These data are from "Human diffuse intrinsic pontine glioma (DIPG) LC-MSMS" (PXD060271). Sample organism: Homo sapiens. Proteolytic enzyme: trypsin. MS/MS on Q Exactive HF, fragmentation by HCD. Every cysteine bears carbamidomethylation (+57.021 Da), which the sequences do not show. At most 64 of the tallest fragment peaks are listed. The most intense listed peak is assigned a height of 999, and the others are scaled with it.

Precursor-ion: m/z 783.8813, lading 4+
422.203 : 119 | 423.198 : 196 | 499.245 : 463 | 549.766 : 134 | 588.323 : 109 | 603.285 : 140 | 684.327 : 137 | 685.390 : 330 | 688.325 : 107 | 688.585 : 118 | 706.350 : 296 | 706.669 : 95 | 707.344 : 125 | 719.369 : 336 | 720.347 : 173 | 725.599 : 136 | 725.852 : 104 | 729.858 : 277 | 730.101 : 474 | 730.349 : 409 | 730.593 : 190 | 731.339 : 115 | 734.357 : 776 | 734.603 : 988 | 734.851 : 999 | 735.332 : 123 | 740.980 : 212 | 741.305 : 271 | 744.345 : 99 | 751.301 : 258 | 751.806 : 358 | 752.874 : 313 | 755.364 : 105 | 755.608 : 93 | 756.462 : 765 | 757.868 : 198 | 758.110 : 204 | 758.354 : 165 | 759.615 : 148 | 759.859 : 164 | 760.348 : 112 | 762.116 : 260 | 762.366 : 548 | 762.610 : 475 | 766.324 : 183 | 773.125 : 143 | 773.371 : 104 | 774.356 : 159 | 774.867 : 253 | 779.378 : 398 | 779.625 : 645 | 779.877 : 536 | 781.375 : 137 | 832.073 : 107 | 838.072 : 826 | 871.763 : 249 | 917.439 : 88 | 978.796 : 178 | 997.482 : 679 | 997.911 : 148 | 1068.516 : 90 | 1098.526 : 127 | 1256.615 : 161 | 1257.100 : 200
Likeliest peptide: PTPSHTPAGAATPGRGDTPGHATPGHGGATSSAR [90%]
Modifications: none; Calculated mass: 3131.4881 Da; Error: +2.5 ppm; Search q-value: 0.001; Protein: Splicing factor 3B subunit 1 (SF3B1, O75533); Species: Homo sapiens; Cleavage: one end was not made by the enzyme; Residues whose order the peaks leave open: P3-H5, P7-A10, A11-D17, T18-A22, P24-G25, G27-R34
Ions assigned:
422.203 : 119 [y9++] | 423.198 : 196 [int TPSH] | 499.245 : 463 [y11++] | 549.766 : 134 [y12++] | 588.323 : 109 [?] | 603.285 : 140 [b6-H2O] | 684.327 : 137 [?] | 685.390 : 330 [?] | 688.325 : 107 [y8-H2O] | 688.585 : 118 [?] | 706.350 : 296 [y8] | 706.669 : 95 [?] | 707.344 : 125 [?] | 719.369 : 336 [?] | 720.347 : 173 [b16-NH3++] | 725.599 : 136 [?] | 725.852 : 104 [?] | 729.858 : 277 [?] | 730.101 : 474 [?] | 730.349 : 409 [?] | 730.593 : 190 [?] | 731.339 : 115 [?] | 734.357 : 776 [y32++++] | 734.603 : 988 [y32++++ isotope] | 734.851 : 999 [y32++++ 2nd isotope] | 735.332 : 123 [?] | 740.980 : 212 [?] | 741.305 : 271 [?] | 744.345 : 99 [?] | 751.301 : 258 [?] | 751.806 : 358 [?] | 752.874 : 313 [?] | 755.364 : 105 [?] | 755.608 : 93 [?] | 756.462 : 765 [?] | 757.868 : 198 [?] | 758.110 : 204 [?] | 758.354 : 165 [?] | 759.615 : 148 [y33++++] | 759.859 : 164 [y33++++ isotope] | 760.348 : 112 [?] | 762.116 : 260 [?] | 762.366 : 548 [?] | 762.610 : 475 [?] | 766.324 : 183 [?] | 773.125 : 143 [?] | 773.371 : 104 [?] | 774.356 : 159 [?] | 774.867 : 253 [?] | 779.378 : 398 [prec-H2O++++] | 779.625 : 645 [prec-NH3++++] | 779.877 : 536 [prec-NH3++++ isotope] | 781.375 : 137 [y17++] | 832.073 : 107 [?] | 838.072 : 826 [y28+++] | 871.763 : 249 [y29+++] | 917.439 : 88 [b10] | 978.796 : 178 [y32+++] | 997.482 : 679 [y11] | 997.911 : 148 [?] | 1068.516 : 90 [b23++] | 1098.526 : 127 [y12] | 1256.615 : 161 [y28++] | 1257.100 : 200 [?]